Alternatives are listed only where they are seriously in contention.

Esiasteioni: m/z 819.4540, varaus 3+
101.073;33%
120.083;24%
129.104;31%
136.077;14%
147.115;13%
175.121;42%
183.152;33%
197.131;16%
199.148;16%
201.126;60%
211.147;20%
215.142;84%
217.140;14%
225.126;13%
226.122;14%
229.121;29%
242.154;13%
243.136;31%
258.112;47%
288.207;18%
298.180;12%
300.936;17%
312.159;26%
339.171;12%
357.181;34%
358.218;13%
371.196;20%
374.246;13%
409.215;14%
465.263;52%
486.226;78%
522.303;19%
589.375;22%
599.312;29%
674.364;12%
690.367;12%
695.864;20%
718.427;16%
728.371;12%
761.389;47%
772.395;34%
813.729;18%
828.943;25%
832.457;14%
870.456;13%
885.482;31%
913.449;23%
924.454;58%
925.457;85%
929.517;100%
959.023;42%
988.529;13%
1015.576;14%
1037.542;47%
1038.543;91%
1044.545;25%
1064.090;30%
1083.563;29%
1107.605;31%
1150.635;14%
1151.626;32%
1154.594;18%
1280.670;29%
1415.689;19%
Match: EISPLFIIKNEQDPNETTVLR - 0.99
Elemental formula: C109H178N28O36
Calculated mass: 2455.2959 Da
Error: +18.0 ppm
Intensity explained: 50%
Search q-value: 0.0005
Protein: Chromosomal replication initiator protein DnaA (dnaA, A0AAW8RA95)
Protein positions: 73-93
Assignments: y1 175.121 | y2 288.207 | y5 589.375 | y7 832.457 | y8 929.517 | y8(2+) 465.263 | y9 1044.545 | y12 1415.689 | y13(2+) 772.395 | y14(2+) 828.943 | y15(2+) 885.482 | y16(2+) 959.023 | y18(2+) 1064.090 | y19(2+) 1107.605 | b2 243.136 | y10-H2O 1154.594 | b2-H2O 225.126 | b3-H2O 312.159 | b4-H2O 409.215 | b5-H2O 522.303 | a2 215.142 | PL-CO internal 183.152 | IS internal 201.126 | PL internal 211.147 | EQ internal 258.112 | ISP internal 298.180 | PLF internal 358.218 | LFI internal 374.246 | imm. Q 101.073 | imm. F 120.083
Probably co-isolated: DIQEILYSEQELR (2+, m/z 818.43): b2 229.121 | b3 357.181 | b4 486.226 | b5 599.312 | y6 761.389 | y7 924.454 | y8 1037.542

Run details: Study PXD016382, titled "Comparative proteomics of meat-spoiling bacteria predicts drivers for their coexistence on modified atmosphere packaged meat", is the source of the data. Sample conditions: material: bacterial cells; medium: meat simulation medium; time: exponential growth phase. Digestion: trypsin. Instrument: Q Exactive HF-X (fragmentation by HCD).